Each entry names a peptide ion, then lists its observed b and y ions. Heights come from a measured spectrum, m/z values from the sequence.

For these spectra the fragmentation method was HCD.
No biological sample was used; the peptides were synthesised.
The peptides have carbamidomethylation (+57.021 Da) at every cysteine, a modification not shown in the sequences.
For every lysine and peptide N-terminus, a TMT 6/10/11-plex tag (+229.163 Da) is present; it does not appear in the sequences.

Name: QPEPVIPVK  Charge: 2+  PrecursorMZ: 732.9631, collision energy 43
358.2288 999 b1
376.2757 609 y1
455.2816 50 b2
475.3441 90 y2
572.3969 769 y3
584.3242 160 b3
681.3769 40 b4
685.4810 80 y4
780.4453 80 b5
881.6022 30 y6
893.5294 20 b6

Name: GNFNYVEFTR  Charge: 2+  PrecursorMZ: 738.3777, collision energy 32
175.1190 758 y1
276.1666 126 y2
287.1917 184 b1
401.2346 230 b2
423.2350 586 y3
548.3030 184 b3
552.2776 149 y4
651.3461 149 y5
662.3459 609 b4
814.4094 103 y6
825.4092 804 b5
924.4777 539 b6
928.4523 161 y7
1053.5203 999 b7
1075.5208 218 y8
1189.5636 161 y9
1200.5887 253 b8
1301.6364 299 b9

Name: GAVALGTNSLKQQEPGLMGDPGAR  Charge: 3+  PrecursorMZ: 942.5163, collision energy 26
175.1190 20 y1
358.2288 20 b2
400.2303 999 y4
457.2972 30 b3
528.3343 30 b4
641.4184 30 b5
735.9559 50 b11(2+)
799.4875 10 b7
799.9852 30 b12(2+)
856.9512 10 y14(2+)
864.0144 50 b13(2+)
913.4932 10 y15(2+)
928.5357 220 b14(2+)
957.0092 10 y16(2+)
970.4775 80 y10
1005.5728 10 b16(2+)
1062.1149 30 b17(2+)
1093.0653 30 y19(2+)
1099.5200 10 y11
1113.6465 10 b10
1127.6351 30 b18(2+)
1185.1259 20 y21(2+)
1213.6593 889 b20(2+)
1326.2150 20 b23(2+)

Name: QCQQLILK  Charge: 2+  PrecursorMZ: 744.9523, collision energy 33
358.2288 739 b1
376.2757 999 y1
489.3598 879 y2
518.2595 280 b2
602.4438 569 y3
646.3180 310 b3
715.5280 360 y4
774.3766 619 b4
843.5865 190 y5
887.4606 679 b5
971.6451 140 y6
1000.5447 599 b6
1113.6288 320 b7
1131.6758 360 y7

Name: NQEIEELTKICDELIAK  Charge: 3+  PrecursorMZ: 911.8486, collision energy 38
344.2131 200 b1
376.2757 999 y1
447.3128 420 y2
472.2717 130 b2
560.3969 170 y3
601.3143 300 b3
673.4810 170 y4
714.3984 80 b4
772.4402 220 b9(2+)
802.5236 230 y5
824.9890 90 y10(2+)
828.9822 110 b10(2+)
843.4410 170 b5
881.5311 110 y11(2+)
917.5505 140 y6
966.5110 400 b12(2+)
972.4836 130 b6
1010.5737 90 y13(2+)
1031.0323 290 b13(2+)
1077.5812 250 y7
1087.5743 170 b14(2+)
1144.1165 120 b15(2+)
1179.6350 110 b16(2+)
1186.6154 90 b8
1190.6653 140 y8
1195.6663 80 y16(2+)

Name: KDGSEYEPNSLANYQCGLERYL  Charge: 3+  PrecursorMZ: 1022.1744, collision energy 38
294.2177 40 b1(2+)
295.1652 30 y2
351.7312 480 b2(2+)
380.2419 50 b3(2+)
423.7579 110 b4(2+)
451.2664 240 y3
488.2792 849 b5(2+)
569.8109 500 b6(2+)
580.3090 90 y4
587.4281 120 b1
634.3322 999 b7(2+)
682.8585 200 b8(2+)
693.3930 40 y5
702.4550 200 b2
739.8800 270 b9(2+)
750.4145 160 y6
759.4765 30 b3
783.3960 180 b10(2+)
839.9380 40 b11(2+)
846.5085 50 b4
875.4566 40 b12(2+)
910.4451 210 y7
932.4781 30 b13(2+)
975.5511 180 b5
1038.5037 150 y8
1138.6145 110 b6
1201.5670 140 y9
1267.6571 250 b7
1315.6100 150 y10
1386.6471 170 y11
1478.7527 10 b9
1499.7311 30 y12
1586.7632 30 y13
1797.8589 20 y15

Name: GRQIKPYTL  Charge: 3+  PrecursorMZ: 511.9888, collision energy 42
132.1019 500 y1
222.1500 999 b2(2+)
233.1496 807 y2
286.1793 500 b3(2+)
287.1917 192 b1
342.7213 230 b4(2+)
396.2129 115 y3
443.2928 999 b2
482.3075 77 y6(2+)
493.2657 346 y4
521.3503 384 b5(2+)
569.8767 77 b6(2+)
571.3514 115 b3
651.4083 77 b7(2+)
684.4354 692 b4
850.5236 192 y5

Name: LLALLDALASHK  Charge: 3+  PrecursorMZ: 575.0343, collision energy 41
257.1710 420 y2(2+)
300.6870 210 y3(2+)
336.2055 130 y4(2+)
343.2543 260 b1
376.2757 859 y1
392.7476 40 y5(2+)
456.3383 290 b2
513.3347 450 y2
527.3754 699 b3
600.3667 569 y3
640.4595 929 b4
671.4038 470 y4
753.5436 160 b5
784.4879 80 y5
868.5705 999 b6
939.6076 529 b7
970.5519 70 y7
1052.6917 110 b8
1123.7288 50 b9